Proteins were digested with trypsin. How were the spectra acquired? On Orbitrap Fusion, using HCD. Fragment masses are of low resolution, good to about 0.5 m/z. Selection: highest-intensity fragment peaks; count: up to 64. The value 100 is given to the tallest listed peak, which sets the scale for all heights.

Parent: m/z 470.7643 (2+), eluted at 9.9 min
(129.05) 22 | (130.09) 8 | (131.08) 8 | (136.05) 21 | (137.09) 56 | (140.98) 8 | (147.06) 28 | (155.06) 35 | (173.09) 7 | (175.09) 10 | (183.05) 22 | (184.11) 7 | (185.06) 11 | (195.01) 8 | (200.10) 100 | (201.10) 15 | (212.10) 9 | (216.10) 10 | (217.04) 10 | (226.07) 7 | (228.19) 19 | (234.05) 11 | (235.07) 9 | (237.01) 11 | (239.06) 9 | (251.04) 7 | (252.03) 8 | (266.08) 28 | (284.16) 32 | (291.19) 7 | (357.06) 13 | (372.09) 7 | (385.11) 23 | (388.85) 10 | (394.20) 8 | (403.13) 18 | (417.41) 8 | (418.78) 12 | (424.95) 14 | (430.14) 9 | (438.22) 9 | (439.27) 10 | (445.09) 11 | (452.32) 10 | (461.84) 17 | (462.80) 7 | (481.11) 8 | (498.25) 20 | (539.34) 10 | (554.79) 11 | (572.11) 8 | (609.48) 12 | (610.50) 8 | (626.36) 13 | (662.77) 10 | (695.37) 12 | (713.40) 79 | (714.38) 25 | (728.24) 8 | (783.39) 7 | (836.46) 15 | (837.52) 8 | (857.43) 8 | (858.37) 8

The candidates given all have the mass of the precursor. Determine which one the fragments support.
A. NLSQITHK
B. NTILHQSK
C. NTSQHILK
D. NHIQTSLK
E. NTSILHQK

Candidate A: NLSQITHK. Matching the b and y ions to the spectrum gives 8 for A, 3 for B, 3 for C, 2 for D and 2 for E.

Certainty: 0.99
Ions assigned:
y(1): 147.06
y(2): 284.16
y(3): 385.11
y(4): 498.25
y(5): 626.36
y(6): 713.40
b(2): 228.19
y(1)-H2O: 129.05
y(2)-H2O: 266.08
y(6)-H2O: 695.37
b(5)-NH3: 539.34
a(2): 200.10
parent-H2O++: 461.84
y(6) isotope: 714.38